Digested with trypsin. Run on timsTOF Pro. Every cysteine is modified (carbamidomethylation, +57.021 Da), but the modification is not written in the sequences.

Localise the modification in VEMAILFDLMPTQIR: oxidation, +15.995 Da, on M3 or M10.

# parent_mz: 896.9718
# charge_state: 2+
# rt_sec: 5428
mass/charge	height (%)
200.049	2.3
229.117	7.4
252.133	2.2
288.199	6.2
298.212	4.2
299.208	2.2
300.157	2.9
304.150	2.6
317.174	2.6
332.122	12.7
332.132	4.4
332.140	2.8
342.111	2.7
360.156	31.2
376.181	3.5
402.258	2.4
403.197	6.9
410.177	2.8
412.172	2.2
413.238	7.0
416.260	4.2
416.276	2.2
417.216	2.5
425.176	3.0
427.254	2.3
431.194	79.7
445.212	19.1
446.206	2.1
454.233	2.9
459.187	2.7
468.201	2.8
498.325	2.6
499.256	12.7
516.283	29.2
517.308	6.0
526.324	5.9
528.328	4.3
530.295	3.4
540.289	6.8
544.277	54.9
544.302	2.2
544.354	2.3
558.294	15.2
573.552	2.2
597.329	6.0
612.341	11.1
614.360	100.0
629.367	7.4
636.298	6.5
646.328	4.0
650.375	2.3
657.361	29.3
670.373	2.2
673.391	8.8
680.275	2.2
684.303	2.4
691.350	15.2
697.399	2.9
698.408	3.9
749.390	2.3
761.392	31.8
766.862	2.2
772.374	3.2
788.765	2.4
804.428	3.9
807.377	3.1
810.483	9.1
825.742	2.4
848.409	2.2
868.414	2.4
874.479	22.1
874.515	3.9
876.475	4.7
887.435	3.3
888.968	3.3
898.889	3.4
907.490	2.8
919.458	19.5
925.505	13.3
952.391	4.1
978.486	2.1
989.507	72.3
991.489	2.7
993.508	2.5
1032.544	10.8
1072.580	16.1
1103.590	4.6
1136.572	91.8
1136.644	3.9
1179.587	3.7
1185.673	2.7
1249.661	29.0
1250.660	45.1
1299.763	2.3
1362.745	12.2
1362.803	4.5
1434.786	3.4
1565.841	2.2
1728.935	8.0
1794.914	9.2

The site is M10, that is, VEMAILFDLM[+15.9949]PTQIR. Placement on M10 fits b4 at 431.194, y8 at 989.507 and y9 at 1136.572; placement on M3 does not.

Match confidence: 99%
Peak annotations: y5 (614.360) | y9 (1136.572) | b4 (431.194) | y8 (989.507) | b5 (544.277) | y6 (761.392) | b3 (360.156) | b6 (657.361) | a5 (516.283) | y10 (1249.661) | y7 (874.479) | b8 (919.458) | int(EMAI) (445.212) | y9-CH4SO (1072.580) | y8-CH4SO (925.505) | y11 (1362.745) | b9 (1032.544) | y7-CH4SO (810.483) | b2 (229.117) | a6 (629.367) | a4 (403.197) | y2 (288.199) | y4 (517.308) | y5-NH3 (597.329) | int(AIL) (298.212) | y3 (416.260) | b7 (804.428) | b10 (1179.587) | y6-CH4SO (697.399)